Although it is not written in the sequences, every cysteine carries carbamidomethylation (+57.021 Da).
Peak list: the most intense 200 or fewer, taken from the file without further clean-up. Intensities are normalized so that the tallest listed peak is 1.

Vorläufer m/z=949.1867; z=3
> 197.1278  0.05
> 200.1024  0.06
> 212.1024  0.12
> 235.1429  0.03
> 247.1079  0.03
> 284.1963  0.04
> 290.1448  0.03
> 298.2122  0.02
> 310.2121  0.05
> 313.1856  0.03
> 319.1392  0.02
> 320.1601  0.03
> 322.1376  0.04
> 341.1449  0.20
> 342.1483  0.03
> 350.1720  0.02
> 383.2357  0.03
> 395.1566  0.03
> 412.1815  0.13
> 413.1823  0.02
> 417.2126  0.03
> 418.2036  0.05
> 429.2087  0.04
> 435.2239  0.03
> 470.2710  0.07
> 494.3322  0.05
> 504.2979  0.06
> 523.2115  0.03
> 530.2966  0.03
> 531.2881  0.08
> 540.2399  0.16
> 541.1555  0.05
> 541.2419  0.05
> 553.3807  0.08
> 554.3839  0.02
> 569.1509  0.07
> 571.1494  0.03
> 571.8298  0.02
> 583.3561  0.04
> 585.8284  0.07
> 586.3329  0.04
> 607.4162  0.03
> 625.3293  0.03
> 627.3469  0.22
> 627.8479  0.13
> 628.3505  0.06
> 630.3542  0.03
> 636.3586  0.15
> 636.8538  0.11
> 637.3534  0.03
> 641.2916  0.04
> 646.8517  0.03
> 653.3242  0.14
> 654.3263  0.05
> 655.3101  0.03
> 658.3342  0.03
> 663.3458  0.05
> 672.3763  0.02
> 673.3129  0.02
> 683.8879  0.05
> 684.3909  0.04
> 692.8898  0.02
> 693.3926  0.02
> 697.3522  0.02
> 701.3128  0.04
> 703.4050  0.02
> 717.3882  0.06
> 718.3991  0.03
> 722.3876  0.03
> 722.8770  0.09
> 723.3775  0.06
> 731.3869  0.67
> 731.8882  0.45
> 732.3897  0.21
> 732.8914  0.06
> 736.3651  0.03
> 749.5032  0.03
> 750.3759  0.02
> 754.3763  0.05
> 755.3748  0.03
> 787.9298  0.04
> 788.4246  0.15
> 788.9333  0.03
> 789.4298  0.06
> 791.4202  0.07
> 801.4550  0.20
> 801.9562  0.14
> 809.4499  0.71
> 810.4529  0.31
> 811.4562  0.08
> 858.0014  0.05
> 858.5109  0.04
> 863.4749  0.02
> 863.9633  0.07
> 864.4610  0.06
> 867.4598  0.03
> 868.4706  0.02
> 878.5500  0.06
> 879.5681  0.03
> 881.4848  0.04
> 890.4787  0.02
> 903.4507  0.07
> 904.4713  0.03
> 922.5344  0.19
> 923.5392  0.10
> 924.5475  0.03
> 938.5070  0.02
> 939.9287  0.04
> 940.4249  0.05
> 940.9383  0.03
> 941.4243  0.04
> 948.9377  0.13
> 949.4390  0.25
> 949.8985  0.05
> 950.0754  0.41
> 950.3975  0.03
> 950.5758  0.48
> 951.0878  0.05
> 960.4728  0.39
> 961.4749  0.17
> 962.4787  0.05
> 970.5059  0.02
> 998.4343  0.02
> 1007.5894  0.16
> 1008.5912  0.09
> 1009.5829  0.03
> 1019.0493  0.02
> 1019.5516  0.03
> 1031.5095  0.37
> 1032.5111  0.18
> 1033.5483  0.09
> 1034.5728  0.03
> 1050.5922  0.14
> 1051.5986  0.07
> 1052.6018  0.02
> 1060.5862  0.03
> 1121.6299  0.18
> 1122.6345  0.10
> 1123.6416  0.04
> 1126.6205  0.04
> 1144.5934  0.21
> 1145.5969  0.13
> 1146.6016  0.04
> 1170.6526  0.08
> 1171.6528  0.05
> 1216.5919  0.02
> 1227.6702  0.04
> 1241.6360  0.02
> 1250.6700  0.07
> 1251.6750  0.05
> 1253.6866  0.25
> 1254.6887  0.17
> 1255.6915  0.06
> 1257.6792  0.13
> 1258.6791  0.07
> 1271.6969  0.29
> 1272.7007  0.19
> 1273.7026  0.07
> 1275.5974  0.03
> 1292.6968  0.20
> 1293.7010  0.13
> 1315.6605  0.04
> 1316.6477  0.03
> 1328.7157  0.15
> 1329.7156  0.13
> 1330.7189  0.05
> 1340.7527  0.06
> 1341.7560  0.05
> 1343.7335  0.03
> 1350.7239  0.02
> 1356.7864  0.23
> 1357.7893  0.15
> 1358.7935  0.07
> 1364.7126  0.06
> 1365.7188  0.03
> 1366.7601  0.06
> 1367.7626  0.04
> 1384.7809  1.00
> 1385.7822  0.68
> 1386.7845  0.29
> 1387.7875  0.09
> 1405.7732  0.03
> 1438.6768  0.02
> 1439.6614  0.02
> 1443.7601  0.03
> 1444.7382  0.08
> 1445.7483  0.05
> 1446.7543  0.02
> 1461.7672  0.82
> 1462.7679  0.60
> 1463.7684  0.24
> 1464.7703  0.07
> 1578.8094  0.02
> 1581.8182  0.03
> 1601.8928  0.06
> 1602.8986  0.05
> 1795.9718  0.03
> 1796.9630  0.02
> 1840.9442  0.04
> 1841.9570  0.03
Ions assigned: y3 = 383.2357, y4 = 470.2710, y5 = 583.3561, y7 = 809.4499, y8 = 922.5344, y9 = 1050.5922, y10 = 1121.6299, y11 = 1250.6700, y12 = 1364.7126, y13 = 1461.7672, y13^2+ = 731.3869, y14^2+ = 787.9298, b3 = 284.1963, b5 = 553.3807, b7 = 749.5032, b8 = 878.5500, b9 = 1007.5894, b9^2+ = 504.2979, b10 = 1170.6526, b10^2+ = 585.8284, b11 = 1271.6969, b11^2+ = 636.3586, b12 = 1384.7809, b12^2+ = 692.8898, b18^2+ = 1019.0493, y13-H2O = 1443.7601, y13-NH3 = 1444.7382, y13-H2O^2+ = 722.3876, y13-NH3^2+ = 722.8770, b11-H2O = 1253.6866, b11-H2O^2+ = 627.3469, b12-H2O = 1366.7601, b12-H2O^2+ = 683.8879, a12 = 1356.7864, PV internal = 197.1278, AQ internal = 200.1024, PN internal = 212.1024, AQL internal = 313.1856, PNE internal = 341.1449, PNEA internal = 412.1815, PNEAQ internal = 540.2399, PNEAQL internal = 653.3242, PELSHV internal = 663.3458, PNE internal isotope = 342.1483, PNEA internal isotope = 413.1823, PNEAQ internal isotope = 541.2419, b5 isotope = 554.3839, b10^2+ isotope = 586.3329, b11-H2O^2+ isotope = 627.8479, b11-H2O^2+ 2nd isotope = 628.3505, PNEAQL internal isotope = 654.3263, b12-H2O^2+ isotope = 684.3909, b12^2+ isotope = 693.3926, y13-NH3^2+ isotope = 723.3775, y13^2+ isotope = 731.8882, y13^2+ 2nd isotope = 732.3897, y13^2+ 3rd isotope = 732.8914, y7 isotope = 810.4529, y7 2nd isotope = 811.4562, y8 isotope = 923.5392, y8 2nd isotope = 924.5475, b9 isotope = 1008.5912, b18^2+ isotope = 1019.5516, y9 isotope = 1051.5986, y9 2nd isotope = 1052.6018, y10 isotope = 1122.6345, y10 2nd isotope = 1123.6416, b10 isotope = 1171.6528, y11 isotope = 1251.6750, b11-H2O isotope = 1254.6887, b11-H2O 2nd isotope = 1255.6915, b11 isotope = 1272.7007, b11 2nd isotope = 1273.7026, a12 isotope = 1357.7893, a12 2nd isotope = 1358.7935, y12 isotope = 1365.7188, b12-H2O isotope = 1367.7626, b12 isotope = 1385.7822, b12 2nd isotope = 1386.7845, b12 3rd isotope = 1387.7875, y13-NH3 isotope = 1445.7483, y13-NH3 2nd isotope = 1446.7543, y13 isotope = 1462.7679, y13 2nd isotope = 1463.7684, y13 3rd isotope = 1464.7703
Interpretation: GLLLRPVEEYTIPNEAQLPELSHVK (near certain)
Modifications: none
Molecular formula: C129H209N33O39
Monoisotopic mass: 2844.5385 Da
Error: -0.1 ppm
Bonds covered: 17 of 24
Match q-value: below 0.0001
Neutral mass: 2844.538 Da
Looks chimeric with: AILPVLPAKDTFPYVVR [z=2] - b3 = 298.2122, b5 = 494.3322, b6 = 607.4162, y7 = 881.4848, y11 = 1292.6968, y12 = 1405.7732, y14 = 1601.8928

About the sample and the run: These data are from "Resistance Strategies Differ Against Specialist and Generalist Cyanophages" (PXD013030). Recorded for this sample: organism: Synechococcus; treatment: uninfected. Proteolysis was carried out with trypsin. Spectra from Q Exactive, fragmentation method HCD.